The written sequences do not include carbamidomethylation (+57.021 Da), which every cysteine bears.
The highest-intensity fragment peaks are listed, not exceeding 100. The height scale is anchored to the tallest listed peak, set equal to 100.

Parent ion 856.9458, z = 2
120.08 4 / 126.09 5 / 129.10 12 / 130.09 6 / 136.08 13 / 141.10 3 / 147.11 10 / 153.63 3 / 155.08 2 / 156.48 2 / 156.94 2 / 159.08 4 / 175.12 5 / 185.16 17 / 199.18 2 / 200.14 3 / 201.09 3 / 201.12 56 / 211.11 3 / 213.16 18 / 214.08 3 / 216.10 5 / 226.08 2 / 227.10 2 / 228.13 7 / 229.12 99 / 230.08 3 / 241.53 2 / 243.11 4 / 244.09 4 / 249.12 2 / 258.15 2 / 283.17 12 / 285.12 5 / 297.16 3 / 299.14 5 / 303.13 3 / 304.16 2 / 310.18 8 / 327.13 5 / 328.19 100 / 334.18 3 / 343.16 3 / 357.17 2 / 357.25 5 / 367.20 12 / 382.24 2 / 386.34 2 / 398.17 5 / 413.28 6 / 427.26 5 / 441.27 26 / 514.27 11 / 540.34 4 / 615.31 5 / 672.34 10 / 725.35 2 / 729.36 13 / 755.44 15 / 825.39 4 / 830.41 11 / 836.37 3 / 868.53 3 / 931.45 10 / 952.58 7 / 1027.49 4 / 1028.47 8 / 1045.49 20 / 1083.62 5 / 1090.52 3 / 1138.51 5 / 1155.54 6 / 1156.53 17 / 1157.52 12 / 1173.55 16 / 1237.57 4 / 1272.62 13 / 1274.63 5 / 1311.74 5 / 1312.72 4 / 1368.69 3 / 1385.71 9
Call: DLVLVQNTTGGTFGYK (prob. 99%)
Modifications: none
Precursor mass error: -0.6 ppm
Explained intensity: 76%
Backbone bonds with an ion: 14 of 15
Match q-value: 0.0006
Neutral mass: 1711.877 Da
Order not fixed by the main ion series: D1-L2
Marked peaks:
120.08	imm. F
129.10	y1-H2O
130.09	y1-NH3
136.08	imm. Y
147.11	y1
159.08	int. TG
185.16	int. LV-CO
200.14	int. VQ-CO
201.12	a2
211.11	b2-H2O
213.16	int. LV
216.10	int. NT
228.13	int. VQ
229.12	b2
243.11	int. QN
249.12	int. TF
310.18	y2
328.19	b3
367.20	y3
413.28	a4
441.27	b4
514.27	y4
540.34	b5
615.31	y5
672.34	y6
729.36	y7
830.41	y8
931.45	y9
1027.49	y10-H2O
1028.47	y10-NH3
1045.49	y10
1155.54	y11-H2O
1156.53	y11-NH3
1173.55	y11
1272.62	y12
1368.69	y13-NH3
1385.71	y13

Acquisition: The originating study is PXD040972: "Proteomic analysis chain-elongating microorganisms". Experimental condition: organism: Clostridium kluyveri-dominated enrichment culture; material: cell pellet; medium: mineral medium. The enzyme used for digestion was trypsin. Fragmentation was carried out by HCD, with Q Exactive as the instrument.